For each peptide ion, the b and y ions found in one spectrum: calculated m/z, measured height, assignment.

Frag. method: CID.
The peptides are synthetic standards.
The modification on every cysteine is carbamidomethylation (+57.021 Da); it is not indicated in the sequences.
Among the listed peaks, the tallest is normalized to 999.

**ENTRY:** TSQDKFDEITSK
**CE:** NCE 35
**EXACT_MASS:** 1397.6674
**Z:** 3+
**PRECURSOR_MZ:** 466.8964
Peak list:
mz:147.1128 ab:11 (y1+)
mz:189.0870 ab:144 (b2+)
mz:224.6419 ab:12 (y4++)
mz:234.1448 ab:21 (y2+)
mz:289.1632 ab:2 (y5++)
mz:317.1456 ab:5 (b3+)
mz:335.1925 ab:94 (y3+)
mz:346.6767 ab:16 (y6++)
mz:354.1716 ab:14 (b6++)
mz:411.6851 ab:62 (b7++)
mz:420.2109 ab:28 (y7++)
mz:432.1725 ab:22 (b4+)
mz:448.2766 ab:97 (y4+)
mz:476.2064 ab:6 (b8++)
mz:484.2584 ab:29 (y8++)
mz:532.7484 ab:35 (b9++)
mz:541.7719 ab:218 (y9++)
mz:560.2675 ab:20 (b5+)
mz:577.3192 ab:90 (y5+)
mz:605.8011 ab:999 (y10++)
mz:626.7882 ab:10 (b11++)
mz:649.3171 ab:358 (y11++)
mz:692.3461 ab:59 (y6+)
mz:707.3359 ab:11 (b6+)
mz:822.3629 ab:7 (b7+)
mz:839.4146 ab:13 (y7+)
mz:951.4054 ab:21 (b8+)
mz:967.5095 ab:3 (y8+)
mz:1064.4895 ab:2 (b9+)
mz:1082.5364 ab:1 (y9+)
//

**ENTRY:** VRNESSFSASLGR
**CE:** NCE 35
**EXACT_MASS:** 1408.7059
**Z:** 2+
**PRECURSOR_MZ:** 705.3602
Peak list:
mz:232.1404 ab:41 (y2+)
mz:256.1768 ab:123 (b2+)
mz:337.1668 ab:7 (b6++)
mz:345.2245 ab:60 (y3+)
mz:369.2007 ab:13 (y7++)
mz:370.2197 ab:102 (b3+)
mz:432.2565 ab:148 (y4+)
mz:454.2170 ab:29 (b8++)
mz:456.2327 ab:12 (y9++)
mz:499.2623 ab:415 (b4+)
mz:503.2936 ab:138 (y5+)
mz:533.2516 ab:39 (b10++)
mz:586.2944 ab:84 (b5+)
mz:590.3256 ab:274 (y6+)
mz:618.3044 ab:31 (b12++)
mz:655.8260 ab:109 (y12++)
mz:673.3264 ab:347 (b6+)
mz:737.3940 ab:260 (y7+)
mz:820.3948 ab:167 (b7+)
mz:824.4261 ab:287 (y8+)
mz:907.4268 ab:83 (b8+)
mz:911.4581 ab:999 (y9+)
mz:978.4639 ab:253 (b9+)
mz:1040.5007 ab:244 (y10+)
mz:1065.4960 ab:232 (b10+)
mz:1154.5437 ab:700 (y11+)
mz:1178.5801 ab:165 (b11+)
mz:1235.6014 ab:281 (b12+)
mz:1310.6448 ab:1 (y12+)
//

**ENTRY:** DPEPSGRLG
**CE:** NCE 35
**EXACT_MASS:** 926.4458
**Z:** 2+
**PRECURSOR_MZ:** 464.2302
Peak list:
mz:189.1234 ab:11 (y2+)
mz:213.0870 ab:117 (b2+)
mz:245.1426 ab:29 (y5++)
mz:293.6690 ab:45 (y6++)
mz:342.1296 ab:440 (b3+)
mz:345.2245 ab:10 (y3+)
mz:358.1903 ab:20 (y7++)
mz:370.1721 ab:10 (b7++)
mz:402.2459 ab:40 (y4+)
mz:406.7167 ab:48 (y8++)
mz:426.7141 ab:40 (b8++)
mz:439.1823 ab:14 (b4+)
mz:489.2780 ab:74 (y5+)
mz:526.2144 ab:8 (b5+)
mz:583.2358 ab:3 (b6+)
mz:586.3307 ab:999 (y6+)
mz:715.3734 ab:69 (y7+)
mz:739.3369 ab:8 (b7+)
mz:812.4261 ab:1 (y8+)
mz:852.4210 ab:1 (b8+)
//

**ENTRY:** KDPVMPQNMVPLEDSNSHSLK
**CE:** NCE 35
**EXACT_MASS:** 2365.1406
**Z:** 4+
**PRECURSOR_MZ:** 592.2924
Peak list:
mz:171.0946 ab:1 (b3++)
mz:191.1115 ab:1 (y5+++)
mz:220.6288 ab:1 (b4++)
mz:229.1258 ab:2 (y6+++)
mz:242.6475 ab:2 (y4++)
mz:244.1292 ab:18 (b2+)
mz:258.1364 ab:1 (y7+++)
mz:260.1969 ab:3 (y2+)
mz:286.1490 ab:10 (b5++)
mz:286.1635 ab:10 (y5++)
mz:296.4788 ab:1 (y8+++)
mz:334.6754 ab:9 (b6++)
mz:339.4930 ab:2 (y9+++)
mz:341.1819 ab:7 (b3+)
mz:343.1850 ab:28 (y6++)
mz:347.2289 ab:6 (y3+)
mz:377.1877 ab:3 (y10+++)
mz:386.7010 ab:16 (y7++)
mz:409.5386 ab:115 (y11+++)
mz:440.2504 ab:109 (b4+)
mz:442.5614 ab:26 (y12+++)
mz:444.2145 ab:16 (y8++)
mz:455.7262 ab:69 (b8++)
mz:484.2878 ab:13 (y4+)
mz:486.2415 ab:17 (y13+++)
mz:508.7358 ab:17 (y9++)
mz:521.2465 ab:217 (b9++)
mz:524.2559 ab:58 (y14+++)
mz:565.2778 ab:15 (y10++)
mz:571.2908 ab:999 (b5+)
mz:571.3198 ab:999 (y5+)
mz:613.8042 ab:712 (y11++)
mz:619.3070 ab:3 (b11++)
mz:663.3384 ab:305 (y12++)
mz:668.3436 ab:18 (b6+)
mz:675.8491 ab:6 (b12++)
mz:675.9959 ab:6 (y18+++)
mz:685.3628 ab:17 (y6+)
mz:702.9910 ab:16 (b19+++)
mz:708.3469 ab:82 (y19+++)
mz:728.8586 ab:257 (y13++)
mz:740.3704 ab:5 (b13++)
mz:746.6891 ab:21 (y20+++)
mz:772.3948 ab:12 (y7+)
mz:785.8801 ab:769 (y14++)
mz:796.4022 ab:39 (b7+)
mz:841.3998 ab:22 (b15++)
mz:849.9094 ab:55 (y15++)
mz:887.4218 ab:17 (y8+)
mz:898.4213 ab:177 (b16++)
mz:898.4358 ab:177 (y16++)
mz:910.4451 ab:26 (b8+)
mz:963.9561 ab:3 (y17++)
mz:1010.4668 ab:2 (b18++)
mz:1013.4902 ab:24 (y18++)
mz:1016.4644 ab:15 (y9+)
mz:1041.4856 ab:20 (b9+)
mz:1053.9828 ab:1 (b19++)
mz:1110.5248 ab:1 (b20++)
mz:1119.5302 ab:2 (y20++)
mz:1129.5483 ab:2 (y10+)
mz:1140.5540 ab:10 (b10+)
mz:1226.6012 ab:16 (y11+)
mz:1325.6696 ab:1 (y12+)
mz:1456.7101 ab:1 (y13+)
//